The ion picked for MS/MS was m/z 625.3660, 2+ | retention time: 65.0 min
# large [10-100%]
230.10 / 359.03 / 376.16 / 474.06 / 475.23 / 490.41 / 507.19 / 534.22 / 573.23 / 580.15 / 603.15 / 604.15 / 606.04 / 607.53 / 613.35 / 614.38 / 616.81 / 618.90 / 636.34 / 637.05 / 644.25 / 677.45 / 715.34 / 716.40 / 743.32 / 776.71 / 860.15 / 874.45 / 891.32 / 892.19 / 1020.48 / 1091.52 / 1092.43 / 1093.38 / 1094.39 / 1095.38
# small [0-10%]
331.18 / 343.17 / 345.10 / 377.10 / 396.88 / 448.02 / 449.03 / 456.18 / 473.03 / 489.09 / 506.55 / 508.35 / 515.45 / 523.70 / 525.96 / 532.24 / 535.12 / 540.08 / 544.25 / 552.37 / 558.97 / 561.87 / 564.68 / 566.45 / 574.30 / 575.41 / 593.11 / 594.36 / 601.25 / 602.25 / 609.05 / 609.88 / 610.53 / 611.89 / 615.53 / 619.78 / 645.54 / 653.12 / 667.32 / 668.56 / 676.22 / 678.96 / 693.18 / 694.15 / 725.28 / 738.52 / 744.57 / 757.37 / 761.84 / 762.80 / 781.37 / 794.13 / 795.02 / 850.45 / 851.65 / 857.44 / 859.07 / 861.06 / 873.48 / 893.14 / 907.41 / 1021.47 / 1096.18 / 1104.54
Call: (tmt)-EDVAVMK(tmt) [0.99]
PTMs: a TMT 6/10/11-plex tag on the N-terminus and a TMT 6/10/11-plex tag on K7
Chemical formula: C49[13C]8H98N10[15N]2O16S
Monoisotopic mass: 1248.7154 Da
Error: +1.7 ppm
Intensity explained: 43%
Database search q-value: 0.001
Organism: Mus musculus
Measured neutral mass: 1248.717 Da
Residues whose order the peaks leave open: none
Fragment matches:
y1 376.16
y2 507.19
y3 606.04
y4 677.45
y5 776.71
y6 891.32
b1 359.03
b2 474.06
b3 573.23
b4 644.25
b5 743.32
b6 874.45
y6-H2O 873.48
b2-H2O 456.18
b5-H2O 725.28
a1 331.18
y1 iso1 377.10
b2 iso1 475.23
y2 iso1 508.35
b3 iso1 574.30

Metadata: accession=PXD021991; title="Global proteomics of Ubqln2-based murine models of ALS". Species listed for the study: Homo sapiens and Mus musculus. Sample details: material: hippocampus; tmt channels: Ubqln2 knockout and wild type littermates mixed; method: TMT10-plex SPS-MS3, Orbitrap Fusion; fraction: 12. Proteolysis was carried out with trypsin. Precursor fragmentation: CID. MS2 resolution: low (0.5 m/z tolerance).